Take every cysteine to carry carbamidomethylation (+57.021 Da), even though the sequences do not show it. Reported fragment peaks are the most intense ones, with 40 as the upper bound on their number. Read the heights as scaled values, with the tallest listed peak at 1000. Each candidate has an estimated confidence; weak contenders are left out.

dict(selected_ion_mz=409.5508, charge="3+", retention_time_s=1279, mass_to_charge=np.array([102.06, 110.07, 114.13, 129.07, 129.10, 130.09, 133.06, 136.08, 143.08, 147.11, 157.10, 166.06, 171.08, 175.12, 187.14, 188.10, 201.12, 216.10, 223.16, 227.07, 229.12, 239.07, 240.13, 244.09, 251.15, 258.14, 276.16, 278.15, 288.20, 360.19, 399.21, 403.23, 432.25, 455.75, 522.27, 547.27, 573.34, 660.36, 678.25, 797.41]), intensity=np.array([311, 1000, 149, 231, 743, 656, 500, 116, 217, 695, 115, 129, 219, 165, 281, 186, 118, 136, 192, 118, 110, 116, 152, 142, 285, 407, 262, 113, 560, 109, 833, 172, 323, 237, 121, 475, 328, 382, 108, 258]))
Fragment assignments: 147.11 y(1) +K | 276.16 y(2) +E | 432.25 y(4) +GV | 547.27 y(5) +D | 660.36 y(6) +I | 797.41 y(7) +H | 399.21 y(7)²⁺ | 455.75 y(8)²⁺ +I | 216.10 b(2) +NT | 129.10 y(1)-H2O | 130.09 y(1)-NH3 | 258.14 y(2)-H2O | 188.10 a(2) | 157.10 int(GV) | 201.12 int(ID-CO) | 223.16 int(IH-CO) | 229.12 int(ID) | 251.15 int(IH) | 102.06 immonium E | 110.07 immonium H
Ranking:
1. NTTIHIDGVEK - very strong, 99%
PTMs: none | Monoisotopic mass: 1225.6303 Da | Precursor mass error: +0.2 ppm | Share of listed intensity explained: 66% | Observed mass: 1225.631 Da

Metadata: Cleavage enzyme: trypsin. Peptides were fragmented with HCD and the spectra were recorded on Q Exactive HF.